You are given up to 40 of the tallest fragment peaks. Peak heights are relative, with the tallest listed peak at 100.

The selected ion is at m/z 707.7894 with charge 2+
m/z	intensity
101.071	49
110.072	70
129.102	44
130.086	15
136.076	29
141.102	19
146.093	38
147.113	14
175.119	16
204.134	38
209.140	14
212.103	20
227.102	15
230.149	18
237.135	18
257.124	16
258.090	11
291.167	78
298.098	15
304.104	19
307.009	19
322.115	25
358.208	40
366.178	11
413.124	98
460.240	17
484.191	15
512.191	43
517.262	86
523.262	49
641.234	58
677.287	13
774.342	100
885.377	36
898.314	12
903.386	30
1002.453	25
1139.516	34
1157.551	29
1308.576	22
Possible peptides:
1) DC[Carbamidomethyl]HVEPC[Carbamidomethyl]PE[Carbamidomethyl]SK, probability 0.35
What each peak is: 110.072: imm. H, 129.102: y_1-18, 130.086: y_1-17, 147.113: y_1, 209.140: int HV-28, 227.102: int EP, 237.135: int HV, 258.090: int PC[Carbamidomethyl], 298.098: int C[Carbamidomethyl]H, 366.178: int HVE, 413.124: b_3, 512.191: b_4, 517.262: y_4, 641.234: b_5, 677.287: y_5, 774.342: y_6, 885.377: y_7-18, 898.314: b_7, 903.386: y_7, 1002.453: y_8, 1139.516: y_9

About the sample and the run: The origin of the sample is Mus musculus. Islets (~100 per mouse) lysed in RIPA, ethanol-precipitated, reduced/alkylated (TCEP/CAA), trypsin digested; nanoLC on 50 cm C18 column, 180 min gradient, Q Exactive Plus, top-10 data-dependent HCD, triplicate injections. Experimental condition: strain: NOD; material: pancreatic islets. The protease here was trypsin. Note that fragments of known charge are reported as if singly charged.